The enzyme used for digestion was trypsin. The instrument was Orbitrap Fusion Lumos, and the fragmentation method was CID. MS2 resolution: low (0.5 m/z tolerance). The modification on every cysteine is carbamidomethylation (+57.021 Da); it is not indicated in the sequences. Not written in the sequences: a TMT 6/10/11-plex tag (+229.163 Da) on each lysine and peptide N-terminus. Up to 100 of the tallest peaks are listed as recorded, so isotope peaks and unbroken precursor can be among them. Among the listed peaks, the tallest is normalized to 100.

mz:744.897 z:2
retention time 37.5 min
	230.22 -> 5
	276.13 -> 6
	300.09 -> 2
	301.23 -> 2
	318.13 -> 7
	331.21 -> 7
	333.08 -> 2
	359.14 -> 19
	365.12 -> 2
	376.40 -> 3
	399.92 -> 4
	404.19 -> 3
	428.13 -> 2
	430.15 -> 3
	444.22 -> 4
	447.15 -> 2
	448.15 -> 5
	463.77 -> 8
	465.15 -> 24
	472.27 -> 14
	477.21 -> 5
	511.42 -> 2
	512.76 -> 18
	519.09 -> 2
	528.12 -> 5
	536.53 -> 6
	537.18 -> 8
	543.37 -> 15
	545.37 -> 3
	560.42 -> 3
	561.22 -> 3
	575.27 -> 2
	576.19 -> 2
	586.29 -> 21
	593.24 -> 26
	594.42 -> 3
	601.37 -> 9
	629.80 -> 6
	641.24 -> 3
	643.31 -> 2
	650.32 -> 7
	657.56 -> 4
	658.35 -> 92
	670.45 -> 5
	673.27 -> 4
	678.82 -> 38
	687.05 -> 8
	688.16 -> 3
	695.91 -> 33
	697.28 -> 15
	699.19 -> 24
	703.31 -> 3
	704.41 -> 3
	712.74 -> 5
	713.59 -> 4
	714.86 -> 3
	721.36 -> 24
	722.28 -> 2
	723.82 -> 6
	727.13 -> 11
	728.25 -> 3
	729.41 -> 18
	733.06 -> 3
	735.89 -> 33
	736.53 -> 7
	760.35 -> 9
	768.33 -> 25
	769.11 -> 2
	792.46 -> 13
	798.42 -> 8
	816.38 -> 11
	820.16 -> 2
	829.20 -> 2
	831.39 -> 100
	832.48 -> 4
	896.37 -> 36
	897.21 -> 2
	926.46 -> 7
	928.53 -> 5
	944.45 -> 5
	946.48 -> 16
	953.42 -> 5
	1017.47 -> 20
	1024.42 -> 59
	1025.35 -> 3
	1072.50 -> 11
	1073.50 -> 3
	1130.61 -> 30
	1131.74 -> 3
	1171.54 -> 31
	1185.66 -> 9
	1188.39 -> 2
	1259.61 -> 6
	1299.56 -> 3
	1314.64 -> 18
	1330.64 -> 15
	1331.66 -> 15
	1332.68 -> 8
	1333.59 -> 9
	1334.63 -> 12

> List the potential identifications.
#1 ELADASQQLER (confidence 0.99)

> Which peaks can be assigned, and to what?
331.21 is a1, 359.14 is b1, 444.22 is a2, 472.27 is b2, 543.37 is b3, 545.37 is y4, 658.35 is b4, 673.27 is y5, 729.41 is b5, 735.89 is parent-H2O²⁺, 760.35 is y6, 798.42 is b6-H2O, 816.38 is b6, 831.39 is y7, 832.48 is y7 13C, 926.46 is b7-H2O, 928.53 is y8-H2O, 944.45 is b7, 946.48 is y8, 1017.47 is y9, 1072.50 is b8, 1073.50 is b8 13C, 1130.61 is y10, 1131.74 is y10 13C, 1185.66 is b9, 1314.64 is b10

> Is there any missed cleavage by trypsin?
Zero.

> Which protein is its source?
Centrosome-associated protein CEP250 (CEP250, Q9BV73), residues 940 to 950.